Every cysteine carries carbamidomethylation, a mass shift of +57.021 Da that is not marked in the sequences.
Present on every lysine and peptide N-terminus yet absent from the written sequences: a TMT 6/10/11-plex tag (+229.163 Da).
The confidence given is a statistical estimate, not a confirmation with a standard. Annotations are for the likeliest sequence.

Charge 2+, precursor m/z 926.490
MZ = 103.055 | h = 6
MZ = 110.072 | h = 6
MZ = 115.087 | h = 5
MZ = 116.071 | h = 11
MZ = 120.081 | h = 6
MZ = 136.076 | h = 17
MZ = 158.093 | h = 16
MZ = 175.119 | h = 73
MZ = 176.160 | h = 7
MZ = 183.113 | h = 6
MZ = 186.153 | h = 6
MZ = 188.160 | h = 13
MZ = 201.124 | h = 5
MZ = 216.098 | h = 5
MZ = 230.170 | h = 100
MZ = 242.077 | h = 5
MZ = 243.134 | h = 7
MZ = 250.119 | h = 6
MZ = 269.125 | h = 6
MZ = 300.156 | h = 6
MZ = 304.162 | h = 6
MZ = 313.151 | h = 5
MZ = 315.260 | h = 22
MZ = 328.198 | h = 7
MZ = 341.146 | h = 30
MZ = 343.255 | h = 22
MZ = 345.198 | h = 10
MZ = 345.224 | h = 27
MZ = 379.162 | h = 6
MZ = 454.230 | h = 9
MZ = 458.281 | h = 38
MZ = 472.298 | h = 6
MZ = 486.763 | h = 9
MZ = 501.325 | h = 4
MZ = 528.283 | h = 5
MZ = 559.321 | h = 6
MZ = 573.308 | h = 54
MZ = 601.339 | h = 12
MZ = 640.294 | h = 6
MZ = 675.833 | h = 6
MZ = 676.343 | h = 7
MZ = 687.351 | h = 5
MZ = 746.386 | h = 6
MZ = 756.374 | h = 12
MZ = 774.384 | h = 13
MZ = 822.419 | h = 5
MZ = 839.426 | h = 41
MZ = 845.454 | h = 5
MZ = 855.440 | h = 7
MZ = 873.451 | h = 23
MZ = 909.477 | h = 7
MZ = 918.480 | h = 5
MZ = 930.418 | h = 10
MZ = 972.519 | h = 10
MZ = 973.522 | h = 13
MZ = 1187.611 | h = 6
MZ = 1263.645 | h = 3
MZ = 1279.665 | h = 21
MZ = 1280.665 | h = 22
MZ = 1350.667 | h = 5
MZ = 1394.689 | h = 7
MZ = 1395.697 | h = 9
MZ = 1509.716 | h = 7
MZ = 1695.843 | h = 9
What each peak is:
- 175.119: y(1) +R
- 304.162: y(2) +E
- 1279.665: y(12)
- 1394.689: y(13) +D
- 1509.716: y(14) +D
- 343.255: b(1) +L
- 458.281: b(2) +D
- 573.308: b(3) +D
- 687.351: b(5) +GG
- 774.384: b(6) +S
- 873.451: b(7) +V
- 972.519: b(8) +V
- 1187.611: b(10) +TN
- 1350.667: b(11) +Y
- 158.093: y(1)-NH3
- 756.374: b(6)-H2O
- 855.440: b(7)-H2O
- 315.260: a(1)
- 746.386: a(6)
- 845.454: a(7)
- 183.113: VT-H2O internal
- 201.124: VT internal
- 216.098: TN internal
- 379.162: TNY internal
- 136.076: immonium Y
- 230.170: intact tag
- 1280.665: y(12) 13C
- 1395.697: y(13) 13C
Proposed peptide: LDDGGSVVTNYVVER, very high
PTMs: only the fixed ones | Elemental formula: C77[13C]4H131N20[15N]O28 | Cleavages seen: 11 of 14 | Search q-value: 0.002 | Measured neutral mass: 1850.965 Da | Order not fixed by the main ion series: T9-N10

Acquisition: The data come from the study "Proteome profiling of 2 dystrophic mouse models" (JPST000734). Derived from Mus musculus. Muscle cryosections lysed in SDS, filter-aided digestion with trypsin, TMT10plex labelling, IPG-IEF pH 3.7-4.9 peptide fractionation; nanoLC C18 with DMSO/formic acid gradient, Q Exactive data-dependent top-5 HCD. Proteolysis was carried out with trypsin. Instrument: Q Exactive; fragmentation: HCD.